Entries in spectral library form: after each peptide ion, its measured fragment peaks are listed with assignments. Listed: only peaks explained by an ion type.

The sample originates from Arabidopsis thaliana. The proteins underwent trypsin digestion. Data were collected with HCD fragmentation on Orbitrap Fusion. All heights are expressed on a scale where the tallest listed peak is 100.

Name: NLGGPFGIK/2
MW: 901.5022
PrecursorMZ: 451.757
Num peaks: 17
84.080 7 immonium K-NH3
86.096 53 immonium L/I
87.055 6 a1+
129.102 8 y1-H2O+
130.086 8 y1-NH3+
147.113 12 y1+
200.139 100 a2+
211.108 4 b2-NH3+
228.134 15 b2+
260.197 7 y2+
302.149 5 GPF internal
317.218 16 y3+
464.287 5 y4+
561.339 11 y5+
618.363 13 y6+
675.382 97 y7+
788.471 5 y8+
Match confidence: 0.99